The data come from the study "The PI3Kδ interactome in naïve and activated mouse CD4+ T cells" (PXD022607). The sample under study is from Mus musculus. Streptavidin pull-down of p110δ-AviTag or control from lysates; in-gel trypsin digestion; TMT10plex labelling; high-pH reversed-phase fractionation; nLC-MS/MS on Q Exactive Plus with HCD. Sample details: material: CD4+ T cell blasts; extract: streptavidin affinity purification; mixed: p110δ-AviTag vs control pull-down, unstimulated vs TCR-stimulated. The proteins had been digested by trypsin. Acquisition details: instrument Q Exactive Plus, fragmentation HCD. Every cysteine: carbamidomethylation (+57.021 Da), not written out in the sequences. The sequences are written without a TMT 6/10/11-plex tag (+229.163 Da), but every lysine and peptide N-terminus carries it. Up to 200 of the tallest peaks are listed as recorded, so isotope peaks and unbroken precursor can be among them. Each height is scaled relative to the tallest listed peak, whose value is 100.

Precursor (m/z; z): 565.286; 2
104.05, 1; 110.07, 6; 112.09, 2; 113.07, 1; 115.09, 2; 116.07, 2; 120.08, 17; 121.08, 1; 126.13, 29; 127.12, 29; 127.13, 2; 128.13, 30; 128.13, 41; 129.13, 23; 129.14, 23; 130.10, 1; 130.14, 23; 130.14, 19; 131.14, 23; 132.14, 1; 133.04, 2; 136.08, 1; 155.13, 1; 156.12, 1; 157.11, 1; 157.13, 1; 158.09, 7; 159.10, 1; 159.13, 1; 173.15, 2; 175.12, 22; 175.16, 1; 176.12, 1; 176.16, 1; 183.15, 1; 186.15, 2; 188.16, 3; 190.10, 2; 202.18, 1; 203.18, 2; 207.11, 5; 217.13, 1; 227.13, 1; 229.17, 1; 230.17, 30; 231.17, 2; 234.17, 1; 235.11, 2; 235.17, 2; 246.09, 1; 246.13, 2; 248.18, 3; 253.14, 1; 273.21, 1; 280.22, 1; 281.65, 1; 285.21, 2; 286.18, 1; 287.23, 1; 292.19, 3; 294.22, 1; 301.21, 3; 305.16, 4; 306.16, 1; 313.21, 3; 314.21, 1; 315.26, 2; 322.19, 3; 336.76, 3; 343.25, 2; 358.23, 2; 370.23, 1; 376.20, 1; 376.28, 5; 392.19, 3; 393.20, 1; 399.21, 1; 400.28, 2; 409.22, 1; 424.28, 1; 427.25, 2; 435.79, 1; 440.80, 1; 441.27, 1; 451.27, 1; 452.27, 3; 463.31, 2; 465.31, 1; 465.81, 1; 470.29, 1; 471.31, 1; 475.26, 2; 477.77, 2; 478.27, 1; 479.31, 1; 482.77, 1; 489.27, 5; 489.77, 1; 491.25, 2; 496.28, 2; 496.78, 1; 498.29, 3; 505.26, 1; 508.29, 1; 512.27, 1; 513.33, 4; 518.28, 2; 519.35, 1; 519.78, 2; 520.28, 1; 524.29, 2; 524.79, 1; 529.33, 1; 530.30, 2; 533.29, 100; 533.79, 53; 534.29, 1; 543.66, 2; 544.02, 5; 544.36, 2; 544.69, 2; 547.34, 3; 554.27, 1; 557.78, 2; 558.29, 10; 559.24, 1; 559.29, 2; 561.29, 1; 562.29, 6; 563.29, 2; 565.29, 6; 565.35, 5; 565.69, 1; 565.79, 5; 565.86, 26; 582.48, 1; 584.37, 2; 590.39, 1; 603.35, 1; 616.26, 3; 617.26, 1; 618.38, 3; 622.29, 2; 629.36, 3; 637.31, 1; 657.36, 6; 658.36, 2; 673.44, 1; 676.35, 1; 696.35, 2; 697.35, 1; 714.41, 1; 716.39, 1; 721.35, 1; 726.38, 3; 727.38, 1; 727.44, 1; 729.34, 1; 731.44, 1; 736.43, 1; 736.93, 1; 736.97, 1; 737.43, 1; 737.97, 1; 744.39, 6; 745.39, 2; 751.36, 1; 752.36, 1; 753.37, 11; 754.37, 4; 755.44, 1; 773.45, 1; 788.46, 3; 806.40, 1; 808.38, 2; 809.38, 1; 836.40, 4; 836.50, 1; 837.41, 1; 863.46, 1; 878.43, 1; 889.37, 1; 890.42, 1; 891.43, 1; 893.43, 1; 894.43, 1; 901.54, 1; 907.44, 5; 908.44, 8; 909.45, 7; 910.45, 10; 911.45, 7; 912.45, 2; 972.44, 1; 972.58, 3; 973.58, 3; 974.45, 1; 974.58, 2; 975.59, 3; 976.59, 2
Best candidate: M(ox)GGMVSFR
Chance of being right: 0.99
Other possibilities: none found
PTMs: oxidation on M1 | Elemental formula: C45[13C]4H81N12[15N]O13S2 | Calculated monoisotopic mass: 1128.5623 Da | Bonds covered: 7 of 7 | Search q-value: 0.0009 | Protein match: Acetyl-CoA carboxylase 1 (Acaca, Q5SWU9)
Peak assignments: 104.05 immonium M, 112.09 immonium R-NH3, 120.08 immonium F, 121.08 immonium F isotope, 126.13 reporter, 127.12 reporter, 127.13 reporter, 128.13 reporter, 128.13 reporter, 129.13 reporter, 129.14 reporter, 130.14 reporter, 130.14 reporter, 131.14 reporter, 132.14 reporter isotope, 157.11 y1-H2O, 158.09 y1-NH3, 175.12 y1, 176.12 y1 isotope, 230.17 whole tag, 231.17 whole tag isotope, 305.16 y2-NH3, 306.16 y2-NH3 isotope, 322.19 y2, 370.23 b2-CH4SO, 392.19 y3-NH3, 393.20 y3-NH3 isotope, 409.22 y3, 427.25 b3-CH4SO, 491.25 b3, 508.29 y4, 533.29 parent-CH4SO(2+), 533.79 parent-CH4SO(2+) isotope, 534.29 parent-CH4SO(2+) 2nd isotope, 558.29 b4-CH4SO, 559.29 b4-CH4SO isotope, 565.29 parent(2+), 565.79 parent(2+) isotope, 622.29 b4, 657.36 b5-CH4SO, 658.36 b5-CH4SO isotope, 696.35 y6, 697.35 y6 isotope, 721.35 b5, 744.39 b6-CH4SO, 745.39 b6-CH4SO isotope, 753.37 y7, 754.37 y7 isotope